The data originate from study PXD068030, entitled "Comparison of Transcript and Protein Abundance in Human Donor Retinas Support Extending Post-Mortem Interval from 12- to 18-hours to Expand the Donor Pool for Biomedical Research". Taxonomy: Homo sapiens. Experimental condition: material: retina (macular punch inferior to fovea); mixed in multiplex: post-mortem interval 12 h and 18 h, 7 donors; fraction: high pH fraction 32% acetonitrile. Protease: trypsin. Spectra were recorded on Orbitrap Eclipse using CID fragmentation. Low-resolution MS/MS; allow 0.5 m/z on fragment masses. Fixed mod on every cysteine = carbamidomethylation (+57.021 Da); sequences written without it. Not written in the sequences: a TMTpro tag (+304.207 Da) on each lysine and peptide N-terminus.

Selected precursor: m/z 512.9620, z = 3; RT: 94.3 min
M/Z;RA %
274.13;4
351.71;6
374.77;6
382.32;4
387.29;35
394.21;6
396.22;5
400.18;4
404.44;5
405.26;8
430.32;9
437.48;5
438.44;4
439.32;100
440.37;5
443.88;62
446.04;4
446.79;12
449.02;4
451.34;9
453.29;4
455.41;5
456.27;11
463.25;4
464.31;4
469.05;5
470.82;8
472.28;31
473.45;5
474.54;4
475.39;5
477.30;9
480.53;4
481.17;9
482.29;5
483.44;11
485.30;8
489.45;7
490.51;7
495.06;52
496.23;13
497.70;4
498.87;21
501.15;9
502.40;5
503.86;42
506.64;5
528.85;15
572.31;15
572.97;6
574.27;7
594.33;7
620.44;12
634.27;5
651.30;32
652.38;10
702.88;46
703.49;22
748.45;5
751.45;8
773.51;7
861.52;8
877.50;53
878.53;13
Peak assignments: 394.21: y_3 +NFN; 481.17: y_4 +S; 594.33: y_5 +L; 651.30: y_6 +G; 475.39: b_2 +GL; 574.27: b_3 +V; 773.51: b_5 +QA; 443.88: b_6^2 +L; 472.28: b_7^2 +G; 528.85: b_8^2 +L; 572.31: b_9^2 +S; 702.88: b_11^2 +NF; 620.44: b_10-H2O^2; 652.38: y_6+i
Putative IDs:
- GLVQALGLSNFN (prob. 90%)
Mods: only the fixed ones | Calculated mass: 1535.8632 Da | Matched intensity: 30% | Bonds covered: 8 of 11 | Protein match: Aldo-keto reductase family 1 member A1 (AKR1A1, P14550) | Location: 154-165 | Taxon: Homo sapiens | Stretches of unproven order: G1-L2, Q4-A5, N10-F11